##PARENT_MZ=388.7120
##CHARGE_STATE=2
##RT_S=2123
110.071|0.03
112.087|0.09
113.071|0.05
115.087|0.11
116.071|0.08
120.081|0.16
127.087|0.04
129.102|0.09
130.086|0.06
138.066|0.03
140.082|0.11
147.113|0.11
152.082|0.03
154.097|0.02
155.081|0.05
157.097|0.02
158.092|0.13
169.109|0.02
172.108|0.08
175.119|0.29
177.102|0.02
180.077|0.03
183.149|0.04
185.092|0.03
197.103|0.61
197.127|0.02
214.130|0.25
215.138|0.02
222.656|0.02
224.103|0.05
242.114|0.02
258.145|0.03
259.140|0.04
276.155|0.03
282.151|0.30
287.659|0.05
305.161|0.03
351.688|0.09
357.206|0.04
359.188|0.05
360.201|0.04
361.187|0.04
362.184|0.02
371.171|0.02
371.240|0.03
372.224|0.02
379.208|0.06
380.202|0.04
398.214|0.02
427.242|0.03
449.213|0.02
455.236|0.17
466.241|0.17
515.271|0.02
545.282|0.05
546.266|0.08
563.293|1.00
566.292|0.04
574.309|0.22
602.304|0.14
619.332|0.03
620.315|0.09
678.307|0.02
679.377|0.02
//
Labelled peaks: 175.119 = y_1; 379.208 = y_3; 466.241 = y_4; 563.293 = y_5; 282.151 = y_5²⁺; 360.201 = y_6²⁺; 214.130 = b_2; 398.214 = b_4; 455.236 = b_5; 602.304 = b_6; 158.092 = y_1-NH3; 305.161 = y_2-NH3; 362.184 = y_3-NH3; 449.213 = y_4-NH3; 545.282 = y_5-H2O; 546.266 = y_5-NH3; 351.688 = y_6-NH3²⁺; 197.103 = b_2-NH3; 427.242 = a_5; 574.309 = a_6; 380.202 = prec-NH3²⁺; 157.097 = internal-PS-CO; 185.092 = internal-PS; 224.103 = internal-PSG-H2O; 242.114 = internal-PSG; 112.087 = R-NH3 immonium; 120.081 = F immonium
Suggested sequence: GRPSGFR
Confidence: very high, 99%
Modifications: none | Precursor mass error: +0.7 ppm | Explained intensity: 72% | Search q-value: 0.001 | Source protein: Formate--tetrahydrofolate ligase (fhs, A0A857DEV4) | Organism: Dehalobacter restrictus | Stretches of unproven order: none

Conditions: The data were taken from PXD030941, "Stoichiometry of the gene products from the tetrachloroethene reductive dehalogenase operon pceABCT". The sample was prepared from Dehalobacter restrictus. The digestion used trypsin. Note that the data were acquired on Orbitrap Exploris 480 with HCD fragmentation.